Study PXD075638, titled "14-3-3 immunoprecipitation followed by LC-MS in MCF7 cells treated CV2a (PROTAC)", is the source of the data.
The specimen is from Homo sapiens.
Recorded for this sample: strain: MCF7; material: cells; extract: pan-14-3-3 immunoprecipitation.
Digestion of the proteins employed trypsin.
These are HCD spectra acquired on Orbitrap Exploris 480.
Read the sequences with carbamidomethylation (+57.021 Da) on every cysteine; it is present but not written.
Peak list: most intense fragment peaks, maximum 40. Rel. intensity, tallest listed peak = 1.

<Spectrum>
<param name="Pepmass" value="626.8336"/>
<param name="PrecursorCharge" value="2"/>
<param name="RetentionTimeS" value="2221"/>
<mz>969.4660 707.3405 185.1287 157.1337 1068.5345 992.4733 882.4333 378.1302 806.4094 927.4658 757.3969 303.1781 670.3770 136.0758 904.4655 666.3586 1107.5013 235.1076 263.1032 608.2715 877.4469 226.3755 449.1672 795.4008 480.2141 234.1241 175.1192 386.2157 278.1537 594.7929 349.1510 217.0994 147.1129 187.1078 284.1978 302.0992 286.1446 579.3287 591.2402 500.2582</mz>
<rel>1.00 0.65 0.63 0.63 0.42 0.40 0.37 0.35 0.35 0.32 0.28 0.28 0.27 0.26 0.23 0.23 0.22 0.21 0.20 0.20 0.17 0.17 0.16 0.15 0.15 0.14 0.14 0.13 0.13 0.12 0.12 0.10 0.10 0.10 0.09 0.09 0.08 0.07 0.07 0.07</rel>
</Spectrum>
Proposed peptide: ALVSSESYLQR (99%)
Molecular formula: C54H89N15O19 | Share of listed intensity explained: 44% | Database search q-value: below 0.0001 | Protein match: Rho guanine nucleotide exchange factor 5 (ARHGEF5, Q12774) | Organism: Homo sapiens | Stretches of unproven order: A1-L2, Y8-L9
Explained peaks: 175.1192 [y1] | 303.1781 [y2] | 579.3287 [y4] | 666.3586 [y5] | 795.4008 [y6] | 882.4333 [y7] | 969.4660 [y8] | 1068.5345 [y9] | 185.1287 [b2] | 284.1978 [b3] | 157.1337 [a2] | 187.1078 [int VS] | 136.0758 [immonium Y]
Probable co-eluting peptide: FDDAVVQSDMK, charge 2, m/z 627.79; its peaks: 147.1129 [y1] | 263.1032 [b2] | 278.1537 [y2] | 378.1302 [b3] | 449.1672 [b4] | 480.2141 [y4] | 608.2715 [y5] | 707.3405 [y6] | 806.4094 [y7] | 877.4469 [y8] | 992.4733 [y9] | 1107.5013 [y10]